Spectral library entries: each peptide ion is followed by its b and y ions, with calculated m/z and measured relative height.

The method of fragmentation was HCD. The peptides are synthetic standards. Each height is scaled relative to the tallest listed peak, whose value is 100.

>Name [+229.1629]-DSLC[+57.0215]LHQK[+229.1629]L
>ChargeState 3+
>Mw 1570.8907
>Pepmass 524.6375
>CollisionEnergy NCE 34
• 132.102:10 (y(1))
• 345.197:36 (b(1))
• 377.742:58 (y(4)^2)
• 432.229:18 (b(2))
• 434.284:4 (y(5)^2)
• 478.247:36 (b(6)^2)
• 489.360:83 (y(2))
• 514.300:6 (y(6)^2)
• 542.276:30 (b(7)^2)
• 545.313:47 (b(3))
• 617.418:100 (y(3))
• 705.344:80 (b(4))
• 754.477:37 (y(4))
• 818.428:65 (b(5))
• 867.561:5 (y(5))

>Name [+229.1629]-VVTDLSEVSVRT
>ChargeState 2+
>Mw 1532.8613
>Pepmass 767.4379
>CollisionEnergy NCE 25
• 276.167:6 (y(2))
• 329.239:81 (b(1))
• 375.235:4 (y(3))
• 428.307:44 (b(2))
• 462.267:9 (y(4))
• 529.355:12 (b(3))
• 561.336:39 (y(5))
• 644.382:100 (b(4))
• 690.378:5 (y(6))
• 707.909:84 (b(11)^2)
• 757.466:12 (b(5))
• 777.410:10 (y(7))
• 844.498:5 (b(6))
• 890.494:60 (y(8))
• 973.540:22 (b(7))
• 1005.521:6 (y(9))
• 1072.609:9 (b(8))
• 1106.569:19 (y(10))
• 1159.641:4 (b(9))
• 1205.637:39 (y(11))
• 1258.709:2 (b(10))

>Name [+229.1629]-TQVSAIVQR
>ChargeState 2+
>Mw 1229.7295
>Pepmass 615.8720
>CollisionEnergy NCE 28
• 175.119:100 (y(1))
• 303.178:10 (y(2))
• 331.218:50 (b(1))
• 402.246:8 (y(3))
• 459.276:16 (b(2))
• 515.330:4 (y(4))
• 558.345:20 (b(3))
• 586.367:5 (y(5))
• 645.377:6 (b(4))
• 673.399:15 (y(6))
• 716.414:19 (b(5))
• 772.468:8 (y(7))
• 829.498:27 (b(6))
• 900.526:14 (y(8))
• 928.567:18 (b(7))
• 1056.625:8 (b(8))

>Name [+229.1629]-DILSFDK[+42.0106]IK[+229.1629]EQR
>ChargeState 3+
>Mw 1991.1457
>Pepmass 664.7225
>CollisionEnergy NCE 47
• 175.119:38 (y(1))
• 303.178:45 (y(2))
• 345.197:100 (b(1))
• 395.243:2 (y(4)^2)
• 432.220:7 (y(3))
• 451.785:2 (y(5)^2)
• 458.281:44 (b(2))
• 536.837:12 (y(6)^2)
• 571.365:25 (b(3))
• 658.397:16 (b(4))
• 711.401:2 (y(9)^2)
• 767.943:2 (y(10)^2)
• 789.478:3 (y(4))
• 805.466:3 (b(5))
• 902.562:3 (y(5))
• 920.493:16 (b(6))
• 1072.668:3 (y(6))
• 1090.598:4 (b(7))
• 1187.695:1 (y(7))
• 1203.682:1 (b(8))
• 1334.763:1 (y(8))
• 1421.795:2 (y(9))

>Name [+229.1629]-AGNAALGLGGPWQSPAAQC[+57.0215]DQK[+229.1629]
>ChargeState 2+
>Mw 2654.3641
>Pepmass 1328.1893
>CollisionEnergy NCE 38
• 301.207:19 (b(1))
• 358.229:12 (b(2))
• 376.276:40 (y(1))
• 472.272:42 (b(3))
• 504.334:100 (y(2))
• 543.309:63 (b(4))
• 614.346:99 (b(5))
• 619.361:16 (y(3))
• 727.430:54 (b(6))
• 779.392:26 (y(4))
• 784.451:65 (b(7))
• 897.536:33 (b(8))
• 907.451:16 (y(5))
• 954.557:21 (b(9))
• 978.488:17 (y(6))
• 1011.578:21 (b(10))
• 1049.525:5 (y(7))
• 1146.578:38 (y(8))
• 1149.579:3 (y(20)^2)
• 1233.609:17 (y(9))
• 1294.711:5 (b(12))
• 1361.668:3 (y(10))
• 1422.769:3 (b(13))
• 1509.801:2 (b(14))
• 1644.800:2 (y(12))

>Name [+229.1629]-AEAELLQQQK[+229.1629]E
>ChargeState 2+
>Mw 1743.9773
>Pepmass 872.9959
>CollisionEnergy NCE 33
• 301.207:51 (b(1))
• 430.250:84 (b(2))
• 501.287:30 (b(3))
• 505.318:52 (y(2))
• 630.330:100 (b(4))
• 633.377:47 (y(3))
• 743.414:92 (b(5))
• 761.435:40 (y(4))
• 799.469:71 (b(10)^2)
• 856.498:93 (b(6))
• 889.494:59 (y(5))
• 984.556:42 (b(7))
• 1002.578:46 (y(6))
• 1112.615:21 (b(8))
• 1115.662:35 (y(7))
• 1244.705:19 (y(8))
• 1315.742:22 (y(9))

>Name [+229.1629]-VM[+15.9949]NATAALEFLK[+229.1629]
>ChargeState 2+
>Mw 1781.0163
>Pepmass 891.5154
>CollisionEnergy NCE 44
• 329.239:87 (b(1))
• 376.276:100 (y(1))
• 476.274:12 (b(2))
• 489.360:46 (y(2))
• 590.317:11 (b(3))
• 636.428:51 (y(3))
• 661.354:9 (b(4))
• 762.402:8 (b(5))
• 765.471:27 (y(4))
• 833.439:11 (b(6))
• 878.555:20 (y(5))
• 904.476:11 (b(7))
• 949.592:19 (y(6))
• 1017.560:4 (b(8))
• 1020.629:31 (y(7))
• 1121.677:8 (y(8))
• 1146.603:2 (b(9))
• 1192.714:5 (y(9))
• 1306.757:4 (y(10))

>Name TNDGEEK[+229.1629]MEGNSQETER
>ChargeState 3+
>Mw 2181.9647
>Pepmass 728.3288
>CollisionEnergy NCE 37
• 175.119:38 (y(1))
• 216.098:30 (b(2))
• 304.162:8 (y(2))
• 331.125:16 (b(3))
• 405.209:30 (y(3))
• 534.252:16 (y(4))
• 662.310:17 (y(5))
• 749.342:31 (y(6))
• 769.378:49 (y(11)^2)
• 833.899:50 (y(12)^2)
• 863.385:18 (y(7))
• 920.407:100 (y(8))
• 926.931:60 (y(14)^2)
• 984.444:66 (y(15)^2)
• 1049.449:51 (y(9))
• 1180.490:26 (y(10))

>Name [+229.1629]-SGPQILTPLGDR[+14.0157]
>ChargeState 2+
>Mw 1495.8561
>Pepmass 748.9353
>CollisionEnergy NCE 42
• 189.135:100 (y(1))
• 304.162:3 (y(2))
• 317.202:39 (b(1))
• 361.183:4 (y(3))
• 374.224:27 (b(2))
• 471.276:4 (b(3))
• 474.267:1 (y(4))
• 599.335:49 (b(4))
• 672.367:6 (y(6))
• 712.419:26 (b(5))
• 785.452:7 (y(7))
• 825.503:9 (b(6))
• 898.536:3 (y(8))
• 926.551:4 (b(7))
• 1123.647:1 (y(10))
• 1180.668:1 (y(11))

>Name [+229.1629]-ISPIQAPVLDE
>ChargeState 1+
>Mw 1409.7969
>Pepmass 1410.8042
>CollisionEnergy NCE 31
• 263.087:1 (y(2))
• 343.254:26 (b(1))
• 376.171:5 (y(3))
• 430.286:51 (b(2))
• 527.339:3 (b(3))
• 572.293:27 (y(5))
• 640.423:38 (b(4))
• 643.330:9 (y(6))
• 768.482:97 (b(5))
• 771.388:2 (y(7))
• 839.519:100 (b(6))
• 936.572:4 (b(7))
• 981.525:5 (y(9))
• 1035.640:15 (b(8))
• 1068.557:4 (y(10))
• 1148.724:9 (b(9))
• 1263.751:14 (b(10))

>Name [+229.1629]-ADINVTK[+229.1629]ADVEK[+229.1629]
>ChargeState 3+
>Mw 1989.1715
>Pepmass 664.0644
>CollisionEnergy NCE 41
• 301.207:23 (b(1))
• 376.276:41 (y(1))
• 416.234:100 (b(2))
• 505.318:20 (y(2))
• 529.318:20 (b(3))
• 574.358:7 (y(6)^2)
• 600.871:12 (b(7)^2)
• 604.387:48 (y(3))
• 624.882:11 (y(7)^2)
• 636.390:5 (b(8)^2)
• 643.361:42 (b(4))
• 674.416:5 (y(8)^2)
• 693.903:45 (b(9)^2)
• 719.414:18 (y(4))
• 731.438:7 (y(9)^2)
• 742.430:20 (b(5))
• 743.438:11 (b(10)^2)
• 787.980:11 (y(10)^2)
• 790.451:20 (y(5))
• 807.959:4 (b(11)^2)
• 843.477:9 (b(6))
• 845.493:5 (y(11)^2)
• 1147.709:2 (y(6))
• 1248.756:2 (y(7))

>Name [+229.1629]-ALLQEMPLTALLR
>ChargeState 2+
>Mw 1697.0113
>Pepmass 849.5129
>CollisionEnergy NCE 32
• 175.119:59 (y(1))
• 288.203:6 (y(2))
• 301.207:83 (b(1))
• 401.287:6 (y(3))
• 414.291:100 (b(2))
• 472.324:7 (y(4))
• 527.375:79 (b(3))
• 573.372:7 (y(5))
• 655.434:42 (b(4))
• 783.509:62 (y(7))
• 784.477:78 (b(5))
• 914.549:56 (y(8))
• 915.517:96 (b(6))
• 1012.570:2 (b(7))
• 1043.592:40 (y(9))
• 1125.654:10 (b(8))
• 1171.650:59 (y(10))
• 1226.702:7 (b(9))
• 1284.734:51 (y(11))
• 1297.739:9 (b(10))
• 1397.818:37 (y(12))
• 1410.823:12 (b(11))
• 1523.907:11 (b(12))

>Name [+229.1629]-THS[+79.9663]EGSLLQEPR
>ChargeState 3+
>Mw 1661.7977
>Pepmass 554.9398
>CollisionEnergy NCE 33
• 175.119:24 (y(1))
• 234.642:10 (b(2)^2)
• 265.140:3 (y(4)^2)
• 272.172:100 (y(2))
• 318.141:14 (b(3)^2)
• 321.682:5 (y(5)^2)
• 331.218:11 (b(1))
• 382.663:8 (b(4)^2)
• 401.214:22 (y(3))
• 411.173:24 (b(5)^2)
• 454.689:20 (b(6)^2)
• 468.277:44 (b(2))
• 511.231:10 (b(7)^2)
• 529.273:98 (y(4))
• 642.357:89 (y(5))
• 755.441:36 (y(6))
• 842.473:19 (y(7))
• 899.495:17 (y(8))